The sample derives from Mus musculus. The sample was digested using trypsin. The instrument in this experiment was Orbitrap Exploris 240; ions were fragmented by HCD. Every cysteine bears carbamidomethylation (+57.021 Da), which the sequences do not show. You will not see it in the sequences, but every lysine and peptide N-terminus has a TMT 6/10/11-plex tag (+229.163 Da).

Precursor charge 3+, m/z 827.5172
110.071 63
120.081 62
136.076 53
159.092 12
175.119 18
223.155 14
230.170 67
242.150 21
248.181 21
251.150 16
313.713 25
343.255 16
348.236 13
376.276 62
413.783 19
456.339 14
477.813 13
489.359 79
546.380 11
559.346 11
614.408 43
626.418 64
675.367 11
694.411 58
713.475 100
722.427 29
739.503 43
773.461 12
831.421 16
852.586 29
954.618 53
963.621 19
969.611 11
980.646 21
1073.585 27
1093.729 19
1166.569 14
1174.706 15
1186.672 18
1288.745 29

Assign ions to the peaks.
  376.276 y1+ +K
  489.359 y2+ +L
  626.418 y3+ +H
  313.713 y3++
  739.503 y4+ +L
  852.586 y5+ +L
  980.646 y6+ +Q
  1093.729 y7+ +I
  343.255 b1+ +L
  456.339 b2+ +L
  614.408 b4+ +GT
  713.475 b5+ +V
  954.618 b7+ +IQ
  1174.706 b9+ +YG
  1288.745 b10+ +N
  963.621 y6-NH3+
  223.155 internal-LH-CO
  242.150 internal-IQ
  251.150 internal-LH
  110.071 imm H
  136.076 imm Y
  230.170 cleaved tag

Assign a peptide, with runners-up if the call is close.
{"LLGTVIQYGNVIQLLHLK": "99%"}
Probable co-eluting peptide: ANPYSSFSTLLGFFPSIIHR (3+), giving y1+ 175.119, b4+ 675.367, y6+ 722.427, y9+ 1073.585, y10+ 1186.672